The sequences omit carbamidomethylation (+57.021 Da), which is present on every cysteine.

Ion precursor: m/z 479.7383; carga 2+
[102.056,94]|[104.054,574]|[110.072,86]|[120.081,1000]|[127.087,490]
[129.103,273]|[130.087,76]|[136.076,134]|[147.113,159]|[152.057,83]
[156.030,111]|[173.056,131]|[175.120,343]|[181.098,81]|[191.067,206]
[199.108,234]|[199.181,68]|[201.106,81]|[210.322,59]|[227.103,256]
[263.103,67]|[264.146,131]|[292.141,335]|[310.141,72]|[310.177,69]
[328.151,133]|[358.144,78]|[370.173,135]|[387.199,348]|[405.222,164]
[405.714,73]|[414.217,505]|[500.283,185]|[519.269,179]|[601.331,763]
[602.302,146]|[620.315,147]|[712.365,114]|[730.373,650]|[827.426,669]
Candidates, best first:
- MPETLPDR [99%]
Modifications: none
Elemental formula: C40H67N11O14S
Monoisotopic mass: 957.4590 Da
Precursor mass error: +3.2 ppm
Share of listed intensity explained: 55%
Bond coverage: 6 of 7
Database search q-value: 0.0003
Source protein: Microtubule-associated protein futsch-like (LOC116298974, A0A6P8ICI1)
Cleavage: one end was not made by the enzyme
Peak identities:
mz,ion
601.331,y5
827.426,y7
730.373,y6
104.054,immonium M
414.217,y7²⁺
387.199,y3
175.120,y1
227.103,internal PE
199.108,internal PE-CO
500.283,y4
370.173,y3-NH3
328.151,internal PET
712.365,y6-H2O
102.056,immonium E
201.106,a2
358.144,b3
310.141,internal PET-H2O

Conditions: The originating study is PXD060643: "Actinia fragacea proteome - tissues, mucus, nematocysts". Species: Actinia fragacea. Sample conditions: extract: SDT buffer protein extract, trypsin digest. Enzymatic digestion was performed using trypsin. The fragmentation method was HCD, and the measurements were made on Q Exactive HF.